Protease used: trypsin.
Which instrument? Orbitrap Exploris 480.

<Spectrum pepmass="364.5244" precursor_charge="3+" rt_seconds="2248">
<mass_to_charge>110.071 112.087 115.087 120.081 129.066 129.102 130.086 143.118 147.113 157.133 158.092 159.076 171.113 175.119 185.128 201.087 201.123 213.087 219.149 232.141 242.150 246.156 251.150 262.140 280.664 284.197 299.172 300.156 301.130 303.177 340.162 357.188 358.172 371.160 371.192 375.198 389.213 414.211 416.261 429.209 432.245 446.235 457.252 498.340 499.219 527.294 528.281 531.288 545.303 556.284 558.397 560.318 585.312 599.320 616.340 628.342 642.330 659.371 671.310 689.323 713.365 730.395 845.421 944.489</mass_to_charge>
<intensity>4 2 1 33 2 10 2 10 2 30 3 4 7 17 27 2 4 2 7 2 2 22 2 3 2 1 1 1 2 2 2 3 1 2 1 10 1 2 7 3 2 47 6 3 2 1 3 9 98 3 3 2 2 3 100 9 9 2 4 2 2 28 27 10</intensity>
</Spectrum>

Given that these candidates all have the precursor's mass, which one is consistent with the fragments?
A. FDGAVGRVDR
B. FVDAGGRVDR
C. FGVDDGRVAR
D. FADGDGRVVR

Option: B; peptide: FVDAGGRVDR. The b and y ion matches total 3 for A, 5 for B, 3 for C and 2 for D.

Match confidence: very high
Identified fragments: 175.119 y1, 389.213 y3, 730.395 y7, 845.421 y8, 944.489 y9, 158.092 y1-NH3, 585.312 y5-NH3, 642.330 y6-NH3, 713.365 y7-NH3, 357.188 y7-NH3^2, 414.211 y8-H2O^2, 219.149 a2, 112.087 imm R-NH3, 120.081 imm F